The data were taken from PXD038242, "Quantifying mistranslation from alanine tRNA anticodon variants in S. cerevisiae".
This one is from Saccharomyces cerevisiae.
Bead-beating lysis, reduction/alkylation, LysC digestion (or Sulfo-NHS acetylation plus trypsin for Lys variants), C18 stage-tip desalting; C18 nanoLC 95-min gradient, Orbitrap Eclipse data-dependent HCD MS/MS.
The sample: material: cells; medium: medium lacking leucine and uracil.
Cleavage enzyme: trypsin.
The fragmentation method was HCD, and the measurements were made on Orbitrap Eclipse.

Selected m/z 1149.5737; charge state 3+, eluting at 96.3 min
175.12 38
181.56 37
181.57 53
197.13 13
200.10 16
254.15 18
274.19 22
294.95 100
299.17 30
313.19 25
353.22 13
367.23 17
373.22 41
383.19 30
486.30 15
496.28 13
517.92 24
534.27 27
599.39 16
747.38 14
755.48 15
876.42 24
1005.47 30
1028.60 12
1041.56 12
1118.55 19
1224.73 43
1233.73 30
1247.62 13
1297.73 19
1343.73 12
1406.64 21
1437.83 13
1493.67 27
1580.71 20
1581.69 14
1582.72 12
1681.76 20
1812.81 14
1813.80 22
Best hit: AQLLESVK(+42.01)EVPGVEIMTSSC(+57.02)QLEENVMEVR (90%)
PTMs: acetylation on K8 and carbamidomethylation on C20
Chemical formula: C145H244N38O52S3
Precursor error: +6.2 ppm
Protein's organism: Saccharomyces cerevisiae
Marked peaks: 175.12 = y(1)+, 383.19 = int EVPG, 1005.47 = y(8)+, 534.27 = y(4)+, 1493.67 = y(12)+, 313.19 = b(3)+, 876.42 = y(7)+, 274.19 = y(2)+, 1813.80 = y(15)+ isotope, 1406.64 = y(11)+, 1580.71 = y(13)+, 1681.76 = y(14)+, 1118.55 = y(9)+, 254.15 = int VPG, 200.10 = b(2)+, 1812.81 = y(15)+, 747.38 = y(6)+, 496.28 = int K(+42.01)EVP, 353.22 = int VPGV